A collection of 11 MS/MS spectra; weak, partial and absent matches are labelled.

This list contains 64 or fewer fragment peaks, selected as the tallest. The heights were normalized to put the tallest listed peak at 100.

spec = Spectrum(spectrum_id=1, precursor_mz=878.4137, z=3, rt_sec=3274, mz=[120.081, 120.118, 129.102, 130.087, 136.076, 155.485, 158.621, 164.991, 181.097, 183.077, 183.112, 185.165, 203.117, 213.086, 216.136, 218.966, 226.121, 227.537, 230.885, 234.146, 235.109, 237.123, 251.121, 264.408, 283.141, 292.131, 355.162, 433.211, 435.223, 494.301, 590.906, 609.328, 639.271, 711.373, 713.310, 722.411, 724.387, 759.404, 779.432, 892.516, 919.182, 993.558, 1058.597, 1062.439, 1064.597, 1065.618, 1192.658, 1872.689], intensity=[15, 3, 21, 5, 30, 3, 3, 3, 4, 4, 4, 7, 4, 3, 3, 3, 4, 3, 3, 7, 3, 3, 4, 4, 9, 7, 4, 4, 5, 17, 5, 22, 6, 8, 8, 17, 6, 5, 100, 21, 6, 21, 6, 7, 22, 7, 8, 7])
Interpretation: RFMYDSFDN[+0.9840]TYQATIGIDFLSK
Reliability: about even
Next best: RFMYDSFDNTYQ[+0.9840]ATIGIDFLSK (less likely); RFMYDSFDNTYQATIGIDFLSK as its M+1 isotope (less likely)
Peak annotations, taking the likeliest candidate:
- 120.08: immonium F
- 129.10: y1-18
- 130.09: y1-17
- 136.08: immonium Y
- 216.14: y2-18
- 234.15: y2
- 235.11: int SF
- 292.13: int YQ
- 433.21: int GIDF
- 435.22: b3
- 494.30: y4
- 609.33: y5
- 713.31: b5
- 722.41: y6
- 779.43: y7
- 892.52: y8
- 993.56: y9
- 1062.44: b8
- 1064.60: y10
- 1192.66: y11

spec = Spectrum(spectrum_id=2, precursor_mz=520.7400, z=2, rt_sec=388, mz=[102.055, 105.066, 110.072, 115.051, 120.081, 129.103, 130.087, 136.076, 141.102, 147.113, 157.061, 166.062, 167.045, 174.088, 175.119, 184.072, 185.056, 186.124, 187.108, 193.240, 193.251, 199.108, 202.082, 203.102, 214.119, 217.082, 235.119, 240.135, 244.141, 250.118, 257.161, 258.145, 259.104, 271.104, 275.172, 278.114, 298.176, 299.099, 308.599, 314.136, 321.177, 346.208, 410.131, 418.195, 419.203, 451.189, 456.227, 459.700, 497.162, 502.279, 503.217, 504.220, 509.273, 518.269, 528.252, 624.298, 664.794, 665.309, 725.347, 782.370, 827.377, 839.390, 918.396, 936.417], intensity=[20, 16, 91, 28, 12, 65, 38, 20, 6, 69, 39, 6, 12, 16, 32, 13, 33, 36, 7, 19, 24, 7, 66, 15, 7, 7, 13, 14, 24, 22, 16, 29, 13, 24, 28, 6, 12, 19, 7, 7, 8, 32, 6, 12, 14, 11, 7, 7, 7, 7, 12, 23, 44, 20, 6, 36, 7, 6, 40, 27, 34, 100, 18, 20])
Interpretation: NSGGTN[+0.9840]YAQK
Reliability: almost certain
Next best: none
Mods: deamidation on N6 | Calculated monoisotopic mass: 1039.4571 Da | Precursor mass error: +8.1 ppm
Peak annotations:
- 115.05: int GG
- 129.10: y1-18
- 130.09: y1-17
- 136.08: immonium Y
- 147.11: y1
- 174.09: a2
- 184.07: b2-18
- 185.06: b2-17
- 202.08: b2
- 217.08: int TN[+0.9840]
- 257.16: y2-18
- 258.15: y2-17
- 259.10: b3
- 275.17: y2
- 299.10: b4-17
- 346.21: y3
- 509.27: y4
- 624.30: y5
- 725.35: y6
- 782.37: y7
- 839.39: y8

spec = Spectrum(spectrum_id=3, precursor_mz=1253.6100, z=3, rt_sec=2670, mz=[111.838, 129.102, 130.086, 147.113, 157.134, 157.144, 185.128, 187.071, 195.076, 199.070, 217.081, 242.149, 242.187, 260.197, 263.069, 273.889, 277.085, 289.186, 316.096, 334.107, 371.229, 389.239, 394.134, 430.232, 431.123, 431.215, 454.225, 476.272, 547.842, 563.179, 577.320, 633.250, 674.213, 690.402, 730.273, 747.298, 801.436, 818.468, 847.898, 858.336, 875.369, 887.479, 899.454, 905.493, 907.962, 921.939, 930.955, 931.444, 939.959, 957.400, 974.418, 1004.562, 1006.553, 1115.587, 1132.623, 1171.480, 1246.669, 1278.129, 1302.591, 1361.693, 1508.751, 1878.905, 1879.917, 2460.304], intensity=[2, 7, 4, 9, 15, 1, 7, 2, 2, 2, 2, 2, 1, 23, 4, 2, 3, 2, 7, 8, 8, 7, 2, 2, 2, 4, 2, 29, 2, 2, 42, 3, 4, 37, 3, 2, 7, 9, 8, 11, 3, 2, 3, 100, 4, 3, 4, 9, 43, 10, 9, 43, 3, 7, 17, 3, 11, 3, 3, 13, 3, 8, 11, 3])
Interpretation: GPNGEPGLPC[+57.0215]EC[+57.0215]SQLRKAIGEM[+15.9949]DNQVSQLTSELK
Reliability: highly likely
Next best: none
Mods: carbamidomethylation on C10, carbamidomethylation on C12 and oxidation on M22 | Calculated monoisotopic mass: 3757.7710 Da | Precursor mass error: +9.9 ppm
Peak annotations:
- 129.10: y1-18
- 130.09: y1-17
- 147.11: y1
- 157.13: int AI-28
- 185.13: int AI
- 187.07: int GE
- 199.07: int SE-18
- 217.08: int SE
- 242.15: int QL
- 242.19: y2-18
- 260.20: y2
- 263.07: int M[+15.9949]D
- 277.09: int EM[+15.9949]
- 316.10: int GEM[+15.9949]-18
- 334.11: int GEM[+15.9949]
- 371.23: y3-18
- 389.24: y3
- 430.23: int SQLT
- 431.22: int LTSE
- 476.27: y4
- 577.32: y5
- 690.40: y6
- 801.44: y7-17
- 818.47: y7
- 847.90: y15^2
- 887.48: y8-18
- 905.49: y8
- 907.96: y17-64^2
- 930.96: y17-18^2
- 931.44: y17-17^2
- 939.96: y17^2
- 1004.56: y9
- 1115.59: y10-17
- 1132.62: y10
- 1246.67: y11
- 1361.69: y12
- 1878.91: y17
- 1879.92: y17 iso1

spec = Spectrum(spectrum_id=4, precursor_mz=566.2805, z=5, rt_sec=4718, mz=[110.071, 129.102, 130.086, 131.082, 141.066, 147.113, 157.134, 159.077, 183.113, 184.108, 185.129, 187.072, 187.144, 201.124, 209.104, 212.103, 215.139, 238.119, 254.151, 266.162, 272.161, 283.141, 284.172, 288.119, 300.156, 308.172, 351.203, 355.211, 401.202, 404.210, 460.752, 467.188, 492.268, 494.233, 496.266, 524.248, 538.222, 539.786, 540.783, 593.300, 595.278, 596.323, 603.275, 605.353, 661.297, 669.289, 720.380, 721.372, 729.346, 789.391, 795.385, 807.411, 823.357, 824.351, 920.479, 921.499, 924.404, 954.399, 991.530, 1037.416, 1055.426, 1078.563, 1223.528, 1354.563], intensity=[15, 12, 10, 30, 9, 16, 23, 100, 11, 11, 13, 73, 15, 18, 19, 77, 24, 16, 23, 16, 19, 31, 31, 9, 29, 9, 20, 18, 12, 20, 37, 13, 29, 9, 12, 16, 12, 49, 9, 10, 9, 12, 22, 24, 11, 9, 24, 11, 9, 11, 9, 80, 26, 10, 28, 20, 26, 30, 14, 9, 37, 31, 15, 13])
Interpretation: DALTNAVAHVDDMPN[+0.9840]ALSALSDLHAHK
Reliability: about even
Next best: DALTN[+0.9840]AVAHVDDMPNALSALSDLHAHK (about even)
Localization is not certain.
Peak annotations, taking the likeliest candidate:
- 110.07: immonium H
- 129.10: y1-18
- 130.09: y1-17
- 147.11: y1
- 157.13: int AL-28
- 159.08: a2
- 183.11: int LS-18
- 185.13: int AL
- 187.07: b2
- 187.14: int LT-28
- 201.12: int LS
- 209.10: int AH
- 215.14: int LT
- 266.16: y2-18
- 272.16: a3
- 284.17: y2
- 300.16: b3
- 308.17: int VAH
- 355.21: y3
- 401.20: b4
- 404.21: y7^2
- 460.75: y8^2
- 467.19: int HVDD
- 492.27: y4
- 496.27: y9^2
- 539.79: y10^2
- 596.32: y11^2
- 603.28: b12-17^2
- 605.35: y5
- 720.38: y6
- 807.41: y7
- 991.53: y9
- 1078.56: y10

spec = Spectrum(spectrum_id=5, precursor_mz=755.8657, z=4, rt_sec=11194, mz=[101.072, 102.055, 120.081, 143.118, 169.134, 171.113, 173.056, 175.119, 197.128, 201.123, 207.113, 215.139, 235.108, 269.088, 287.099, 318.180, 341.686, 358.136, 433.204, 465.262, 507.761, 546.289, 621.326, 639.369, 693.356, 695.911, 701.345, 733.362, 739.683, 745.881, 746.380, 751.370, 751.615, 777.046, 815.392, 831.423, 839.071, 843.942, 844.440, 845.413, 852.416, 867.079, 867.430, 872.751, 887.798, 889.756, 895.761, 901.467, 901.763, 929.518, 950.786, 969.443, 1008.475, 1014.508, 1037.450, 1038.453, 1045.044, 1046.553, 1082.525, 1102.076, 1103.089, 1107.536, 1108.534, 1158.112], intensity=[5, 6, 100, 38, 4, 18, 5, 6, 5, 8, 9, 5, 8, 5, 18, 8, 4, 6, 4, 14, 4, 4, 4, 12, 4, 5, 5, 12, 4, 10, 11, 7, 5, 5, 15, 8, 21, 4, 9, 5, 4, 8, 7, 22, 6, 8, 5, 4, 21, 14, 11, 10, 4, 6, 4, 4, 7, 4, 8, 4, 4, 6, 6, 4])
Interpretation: GLFSTADLDSMLRNEEVQFGQHLDAAR
Reliability: highly likely
Next best: none
Mods: none | Calculated monoisotopic mass: 3019.4458 Da | Precursor mass error: -4.0 ppm
Peak annotations:
- 101.07: immonium Q
- 102.06: immonium E
- 120.08: immonium F
- 143.12: a2
- 171.11: b2
- 175.12: y1
- 207.11: int FS-28
- 235.11: int FS
- 318.18: b3
- 341.69: y6^2
- 507.76: y9^2
- 621.33: y11^2
- 751.37: parent-18^4
- 751.62: parent-17^4
- 777.05: y20^3
- 815.39: y21^3
- 839.07: y22^3
- 872.75: y23^3
- 901.76: y24^3
- 950.79: y25^3
- 1014.51: y9
- 1108.53: y19^2

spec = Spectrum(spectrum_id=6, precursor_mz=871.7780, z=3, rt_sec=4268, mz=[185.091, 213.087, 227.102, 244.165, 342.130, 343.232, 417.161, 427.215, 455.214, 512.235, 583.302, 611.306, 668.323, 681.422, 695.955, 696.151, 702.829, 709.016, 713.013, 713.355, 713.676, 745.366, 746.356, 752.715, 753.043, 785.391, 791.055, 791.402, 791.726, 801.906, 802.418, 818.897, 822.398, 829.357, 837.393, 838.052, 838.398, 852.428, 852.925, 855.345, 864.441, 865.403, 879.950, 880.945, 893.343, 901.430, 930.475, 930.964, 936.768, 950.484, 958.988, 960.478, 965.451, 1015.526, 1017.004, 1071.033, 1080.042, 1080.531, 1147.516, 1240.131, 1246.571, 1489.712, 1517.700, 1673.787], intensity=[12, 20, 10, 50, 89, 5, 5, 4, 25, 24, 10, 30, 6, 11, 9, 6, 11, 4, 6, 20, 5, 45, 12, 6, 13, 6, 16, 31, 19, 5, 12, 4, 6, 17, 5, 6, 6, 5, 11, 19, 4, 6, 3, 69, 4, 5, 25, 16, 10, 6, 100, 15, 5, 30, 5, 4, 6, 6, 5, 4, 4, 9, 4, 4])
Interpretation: NKDPELGVGTLPEHDSQDAGPIVPK
Reliability: highly likely
Next best: none
Mods: none | Calculated monoisotopic mass: 2612.3082 Da | Precursor mass error: +1.5 ppm
Peak annotations:
- 244.17: y2
- 342.13: int DPE
- 343.23: y3
- 455.21: int DPEL
- 681.42: y7
- 745.37: y14^2
- 752.72: y22^3
- 753.04: y22^3 iso1
- 801.91: b15^2
- 852.43: y16^2
- 880.95: y17^2
- 930.48: y18^2
- 950.48: y19-17^2
- 958.99: y19^2
- 1015.53: y20^2
- 1071.03: y21-18^2
- 1080.04: y21^2
- 1489.71: y14

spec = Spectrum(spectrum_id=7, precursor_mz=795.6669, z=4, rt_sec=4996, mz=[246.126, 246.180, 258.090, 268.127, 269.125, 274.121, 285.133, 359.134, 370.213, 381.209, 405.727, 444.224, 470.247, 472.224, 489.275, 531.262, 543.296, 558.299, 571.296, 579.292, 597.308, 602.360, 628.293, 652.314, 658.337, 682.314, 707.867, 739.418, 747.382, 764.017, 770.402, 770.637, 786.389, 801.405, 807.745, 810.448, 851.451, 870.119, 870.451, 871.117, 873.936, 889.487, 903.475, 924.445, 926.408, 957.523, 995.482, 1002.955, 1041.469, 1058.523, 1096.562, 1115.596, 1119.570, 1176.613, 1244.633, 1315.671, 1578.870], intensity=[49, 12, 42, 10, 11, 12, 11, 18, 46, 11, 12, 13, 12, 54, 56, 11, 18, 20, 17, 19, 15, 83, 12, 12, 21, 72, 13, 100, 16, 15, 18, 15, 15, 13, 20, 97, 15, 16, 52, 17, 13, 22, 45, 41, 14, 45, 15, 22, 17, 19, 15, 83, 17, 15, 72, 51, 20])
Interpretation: TPC[+57.0215]LVGLSLTHNQLETVAEGTFAHLSNLR as its M+1 isotope
Reliability: highly likely
Next best: none
Mods: carbamidomethylation on C3 | Calculated monoisotopic mass: 3177.6241 Da
Peak annotations:
- 246.13: int C[+57.0215]L-28
- 258.09: int PC[+57.0215]
- 274.12: int C[+57.0215]L
- 359.13: b3
- 370.21: y6^2
- 405.73: y7^2
- 444.22: a4
- 472.22: b4
- 489.28: y4
- 543.30: a5
- 558.30: y10^2
- 571.30: b5
- 602.36: y5
- 658.34: y12^2
- 707.87: y13^2
- 739.42: y6
- 810.45: y7
- 870.12: y24^3
- 870.45: y16-18^2
- 873.94: b16-18^2
- 957.52: y8
- 1115.60: y10
- 1119.57: y20^2
- 1244.63: y11
- 1315.67: y12

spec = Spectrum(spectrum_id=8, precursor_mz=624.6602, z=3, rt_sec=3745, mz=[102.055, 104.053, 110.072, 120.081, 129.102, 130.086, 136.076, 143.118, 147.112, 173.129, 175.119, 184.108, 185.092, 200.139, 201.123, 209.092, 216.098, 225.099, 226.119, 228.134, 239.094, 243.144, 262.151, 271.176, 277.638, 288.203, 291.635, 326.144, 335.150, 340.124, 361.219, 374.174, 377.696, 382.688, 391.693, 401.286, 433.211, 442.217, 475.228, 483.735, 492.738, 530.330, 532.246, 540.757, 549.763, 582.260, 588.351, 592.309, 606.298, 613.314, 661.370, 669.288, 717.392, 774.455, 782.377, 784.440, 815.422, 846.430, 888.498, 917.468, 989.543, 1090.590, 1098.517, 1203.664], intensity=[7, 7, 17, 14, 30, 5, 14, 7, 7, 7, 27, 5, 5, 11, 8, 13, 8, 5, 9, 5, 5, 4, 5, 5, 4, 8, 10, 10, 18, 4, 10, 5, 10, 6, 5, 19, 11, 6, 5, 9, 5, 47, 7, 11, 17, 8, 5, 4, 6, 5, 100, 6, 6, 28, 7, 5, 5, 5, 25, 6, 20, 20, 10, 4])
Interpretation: NKDSHSLTTNIMEILR
Reliability: almost certain
Next best: none
Mods: none | Calculated monoisotopic mass: 1870.9571 Da | Precursor mass error: +0.9 ppm
Peak annotations:
- 102.06: immonium E
- 104.05: immonium M
- 110.07: immonium H
- 173.13: int SL-28
- 175.12: y1
- 200.14: int NI-28
- 201.12: int SL
- 216.10: int TN
- 225.10: int SH
- 226.12: b2-17
- 228.13: int NI
- 243.14: b2
- 271.18: y2-17
- 288.20: y2
- 291.64: b5^2
- 326.14: b6-18^2
- 335.15: b6^2
- 340.12: int DSH
- 374.17: int IME
- 382.69: b7-18^2
- 391.69: b7^2
- 401.29: y3
- 433.21: b8-18^2
- 442.22: b8^2
- 483.74: b9-18^2
- 492.74: b9^2
- 530.33: y4
- 540.76: b10-18^2
- 549.76: b10^2
- 582.26: b5
- 606.30: b11^2
- 661.37: y5
- 669.29: b6
- 774.46: y6
- 782.38: b7
- 815.42: y14^2
- 888.50: y7
- 989.54: y8
- 1090.59: y9
- 1098.52: b10
- 1203.66: y10

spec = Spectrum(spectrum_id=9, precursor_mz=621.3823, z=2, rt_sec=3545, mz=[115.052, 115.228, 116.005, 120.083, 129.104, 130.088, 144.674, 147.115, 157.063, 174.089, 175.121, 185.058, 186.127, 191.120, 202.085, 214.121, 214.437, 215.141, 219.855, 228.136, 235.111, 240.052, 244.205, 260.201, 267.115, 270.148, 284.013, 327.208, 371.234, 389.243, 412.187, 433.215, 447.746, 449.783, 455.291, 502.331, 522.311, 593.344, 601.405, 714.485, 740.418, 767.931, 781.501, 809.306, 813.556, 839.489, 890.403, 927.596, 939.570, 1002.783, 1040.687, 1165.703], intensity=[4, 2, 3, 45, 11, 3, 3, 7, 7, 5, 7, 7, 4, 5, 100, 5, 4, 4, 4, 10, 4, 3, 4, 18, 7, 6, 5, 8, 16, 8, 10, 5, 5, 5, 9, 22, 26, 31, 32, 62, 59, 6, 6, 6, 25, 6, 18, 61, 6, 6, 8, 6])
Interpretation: SNINVIVLELK
Reliability: almost certain
Next best: none
Mods: none | Calculated monoisotopic mass: 1240.7391 Da | Precursor mass error: +8.8 ppm
Peak annotations:
- 129.10: y1-18
- 130.09: y1-17
- 147.12: y1
- 174.09: a2
- 185.06: b2-17
- 186.13: int NV-28
- 202.09: b2
- 214.12: int NV
- 228.14: int NI
- 260.20: y2
- 327.21: int INV
- 371.23: y3-18
- 389.24: y3
- 412.19: b4-17
- 455.29: int IVLE
- 502.33: y4
- 601.41: y5
- 714.49: y6
- 813.56: y7
- 927.60: y8
- 1040.69: y9

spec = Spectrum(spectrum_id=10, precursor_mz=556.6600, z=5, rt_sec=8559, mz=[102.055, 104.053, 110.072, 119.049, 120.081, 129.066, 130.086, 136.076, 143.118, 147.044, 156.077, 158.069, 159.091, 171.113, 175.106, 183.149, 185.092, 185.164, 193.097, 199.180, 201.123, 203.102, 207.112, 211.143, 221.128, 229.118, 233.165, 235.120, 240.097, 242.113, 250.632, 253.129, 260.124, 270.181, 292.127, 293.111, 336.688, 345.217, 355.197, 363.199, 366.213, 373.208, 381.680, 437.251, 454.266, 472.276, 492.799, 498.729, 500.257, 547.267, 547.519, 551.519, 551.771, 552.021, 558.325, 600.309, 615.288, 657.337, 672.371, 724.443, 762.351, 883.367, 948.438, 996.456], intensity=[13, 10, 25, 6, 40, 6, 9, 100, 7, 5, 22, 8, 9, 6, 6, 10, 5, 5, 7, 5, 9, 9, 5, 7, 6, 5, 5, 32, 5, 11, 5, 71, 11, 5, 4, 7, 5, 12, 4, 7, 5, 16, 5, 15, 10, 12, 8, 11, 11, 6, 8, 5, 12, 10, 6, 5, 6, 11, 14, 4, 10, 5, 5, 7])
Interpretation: [+43.0058]-EEEKQQILHSEEFLSFFDHSTR
Reliability: about even
Next best: none
Peak annotations:
- 102.06: immonium E
- 110.07: immonium H
- 120.08: immonium F
- 250.63: y4^2
- 363.20: y3
- 381.68: y6^2
- 498.73: y8^2
- 500.26: y4
- 615.29: y5
- 762.35: y6
- 996.46: y8

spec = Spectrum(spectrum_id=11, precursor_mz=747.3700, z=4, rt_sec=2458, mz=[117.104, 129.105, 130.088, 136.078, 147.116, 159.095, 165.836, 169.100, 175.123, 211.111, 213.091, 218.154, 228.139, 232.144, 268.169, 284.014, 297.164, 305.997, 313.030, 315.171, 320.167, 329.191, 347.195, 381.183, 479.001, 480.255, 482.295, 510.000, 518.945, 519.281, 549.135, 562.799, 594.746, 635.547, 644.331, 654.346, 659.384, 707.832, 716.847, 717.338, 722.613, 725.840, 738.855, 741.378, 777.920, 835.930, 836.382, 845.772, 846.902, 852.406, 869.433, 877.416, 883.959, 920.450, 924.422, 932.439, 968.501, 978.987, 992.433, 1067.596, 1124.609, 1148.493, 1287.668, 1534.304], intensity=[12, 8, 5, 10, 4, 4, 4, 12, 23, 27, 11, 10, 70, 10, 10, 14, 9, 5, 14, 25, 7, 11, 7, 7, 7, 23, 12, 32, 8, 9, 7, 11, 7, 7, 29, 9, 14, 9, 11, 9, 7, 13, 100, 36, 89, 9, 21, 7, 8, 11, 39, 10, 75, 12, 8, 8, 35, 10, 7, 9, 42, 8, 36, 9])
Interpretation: FVVDKRVQ[+0.9840]SC[+57.0215]PDPAVYGVVQSGDHIGR
Reliability: about even
Next best: FVVDKRVQSC[+57.0215]PDPAVYGVVQSGDHIGR as its M+1 isotope (about even)
Deamidation and a 13C precursor both add about 1 Da.
Peak annotations, taking the likeliest candidate:
- 136.08: immonium Y
- 175.12: y1
- 232.14: y2
- 268.17: int PAV
- 315.17: int VQS
- 381.18: int PDPA
- 480.26: int PDPAV
- 482.30: y4
- 518.95: y15^3
- 519.28: y15^3 iso1
- 562.80: y11^2
- 644.33: y12^2
- 654.35: y6
- 707.83: b12-18^2
- 716.85: b12^2
- 741.38: y7
- 777.92: y15^2
- 852.41: y8-17
- 869.43: y8
- 883.96: y17^2
- 968.50: y9
- 1124.61: y11
- 1287.67: y12

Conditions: Sample species: Homo sapiens. The technique used to fragment the peptides was HCD.